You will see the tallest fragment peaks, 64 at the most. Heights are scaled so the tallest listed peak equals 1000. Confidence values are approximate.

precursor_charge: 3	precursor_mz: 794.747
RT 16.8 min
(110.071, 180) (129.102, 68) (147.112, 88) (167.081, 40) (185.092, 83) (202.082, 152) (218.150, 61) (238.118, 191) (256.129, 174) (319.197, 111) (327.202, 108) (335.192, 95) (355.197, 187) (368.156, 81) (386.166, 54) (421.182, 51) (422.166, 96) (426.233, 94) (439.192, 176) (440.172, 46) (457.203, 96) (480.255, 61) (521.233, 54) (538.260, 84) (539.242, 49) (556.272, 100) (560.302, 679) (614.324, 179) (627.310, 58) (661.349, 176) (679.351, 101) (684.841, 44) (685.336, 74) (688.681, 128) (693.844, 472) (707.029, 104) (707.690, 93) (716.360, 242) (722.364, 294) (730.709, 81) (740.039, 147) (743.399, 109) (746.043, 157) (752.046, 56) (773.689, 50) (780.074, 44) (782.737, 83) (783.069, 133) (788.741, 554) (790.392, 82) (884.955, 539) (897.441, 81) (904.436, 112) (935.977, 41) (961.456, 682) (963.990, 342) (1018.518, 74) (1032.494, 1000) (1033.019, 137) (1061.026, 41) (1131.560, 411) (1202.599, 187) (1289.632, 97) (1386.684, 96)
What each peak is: 788.741 [precursor-18(3+)]; 884.955 [b17(2+)]; 963.990 [b19(2+)]; 110.071 [imm(H)]; 614.324 [y6]; 319.197 [y3]; 743.399 [b14(2+)]; 147.112 [y1]; 897.441 [y9]; 129.102 [y1-18]; 218.150 [y2]
Putative peptide: AAGSTRQPIRGYVQPADTGHTAK
P(correct): 0.90
Could also be: n/a
PTMs: none | Theoretical neutral mass: 2381.2200 Da | Share of listed intensity explained: 22% | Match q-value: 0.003 | Protein: Supervillin (SVIL, O95425) | Residues: 356-378 | Protein's organism: Homo sapiens | Order not fixed by the main ion series: A1-Q14, P15-D17, T18-G19
Likely co-fragmented peptide: SNPSAVAGNETPGASTK/2 at m/z 794.38, with 202.082 [b2]; 335.192 [y3]; 386.166 [b4]; 457.203 [b5]; 556.272 [b6]; 560.302 [y6]; 627.310 [b7]; 661.349 [y7]; 790.392 [y8]; 904.436 [y9]; 961.456 [y10]; 1032.494 [y11]; 1131.560 [y12]; 1202.599 [y13]; 1289.632 [y14]; 1386.684 [y15]

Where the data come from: The sample was taken from Homo sapiens. The sample: material: right atrium biopsy; clinical group: mitral valve regurgitation; fraction: 12. Peptides were produced with trypsin as the protease. Fragmentation was carried out by HCD, with Q Exactive as the instrument.